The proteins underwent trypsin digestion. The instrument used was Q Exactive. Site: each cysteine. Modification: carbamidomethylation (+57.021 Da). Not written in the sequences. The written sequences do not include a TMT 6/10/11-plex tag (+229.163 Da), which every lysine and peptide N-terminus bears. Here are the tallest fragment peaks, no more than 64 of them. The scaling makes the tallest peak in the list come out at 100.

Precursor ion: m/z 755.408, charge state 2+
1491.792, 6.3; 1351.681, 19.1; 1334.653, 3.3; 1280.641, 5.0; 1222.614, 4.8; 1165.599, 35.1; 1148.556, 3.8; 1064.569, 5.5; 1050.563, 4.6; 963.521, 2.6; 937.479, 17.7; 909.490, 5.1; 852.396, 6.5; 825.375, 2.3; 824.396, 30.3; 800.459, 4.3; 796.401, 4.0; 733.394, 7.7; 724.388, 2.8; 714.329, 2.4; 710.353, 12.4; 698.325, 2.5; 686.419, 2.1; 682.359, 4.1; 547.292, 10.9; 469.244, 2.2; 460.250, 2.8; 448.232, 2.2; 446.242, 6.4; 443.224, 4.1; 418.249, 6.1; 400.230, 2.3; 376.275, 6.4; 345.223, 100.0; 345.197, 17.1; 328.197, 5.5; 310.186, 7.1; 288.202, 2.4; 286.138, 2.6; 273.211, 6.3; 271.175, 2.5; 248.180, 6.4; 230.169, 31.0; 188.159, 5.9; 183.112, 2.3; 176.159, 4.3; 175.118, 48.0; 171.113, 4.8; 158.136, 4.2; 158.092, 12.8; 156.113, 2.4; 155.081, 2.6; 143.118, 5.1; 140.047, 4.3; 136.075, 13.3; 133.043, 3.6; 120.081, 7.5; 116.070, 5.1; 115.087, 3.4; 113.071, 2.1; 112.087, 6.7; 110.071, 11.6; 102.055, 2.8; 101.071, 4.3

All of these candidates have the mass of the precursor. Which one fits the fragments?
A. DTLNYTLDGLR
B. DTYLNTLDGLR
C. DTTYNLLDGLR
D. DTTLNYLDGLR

Option: C; peptide: DTTYNLLDGLR.

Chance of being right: 99%
Fragment ions: 112.087 = imm(R-NH3), 136.075 = imm(Y), 143.118 = int(GL-CO), 158.092 = y1-NH3, 171.113 = int(GL), 175.118 = y1, 230.169 = whole tag, 271.175 = y2-NH3, 286.138 = int(LDG), 288.202 = y2, 328.197 = y3-NH3, 345.197 = b1, 345.223 = y3, 418.249 = a2, 443.224 = y4-NH3, 446.242 = b2, 460.250 = y4, 547.292 = b3, 682.359 = a4, 686.419 = y6, 710.353 = b4, 796.401 = a5, 800.459 = y7, 824.396 = b5, 909.490 = a6, 937.479 = b6, 963.521 = y8, 1050.563 = b7, 1064.569 = y9, 1148.556 = b8-NH3, 1165.599 = b8, 1222.614 = b9